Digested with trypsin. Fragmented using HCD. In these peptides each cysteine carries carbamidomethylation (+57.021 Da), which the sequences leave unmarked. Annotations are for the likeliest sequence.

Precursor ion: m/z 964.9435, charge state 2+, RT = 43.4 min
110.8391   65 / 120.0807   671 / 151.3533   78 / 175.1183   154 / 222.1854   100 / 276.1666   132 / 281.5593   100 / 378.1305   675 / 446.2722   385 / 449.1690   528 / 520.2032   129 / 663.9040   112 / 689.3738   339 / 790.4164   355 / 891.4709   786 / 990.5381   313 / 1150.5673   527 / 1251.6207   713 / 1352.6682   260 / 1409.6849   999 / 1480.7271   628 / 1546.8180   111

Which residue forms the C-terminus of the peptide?
R = arginine.

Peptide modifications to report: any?
No, none to report.

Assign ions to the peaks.
- y1, 175.1183
- y2, 276.1666
- y4, 446.2722
- y6, 689.3738
- y7, 790.4164
- y8, 891.4709
- y9, 990.5381
- y10, 1150.5673
- y11, 1251.6207
- y12, 1352.6682
- y13, 1409.6849
- y14, 1480.7271
- b3, 378.1305
- b4, 449.1690
- b5, 520.2032
- imm(F), 120.0807

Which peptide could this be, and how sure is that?
DDFAAGTTCVTTGWGLTR
Confidence: almost certain, 99%

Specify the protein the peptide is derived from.
Chymotrypsinogen A (P00766, Bos taurus), residues 128 to 145; the same sequence is also encoded elsewhere (other genes: 1).

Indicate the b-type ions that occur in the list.
b3, b4 and b5.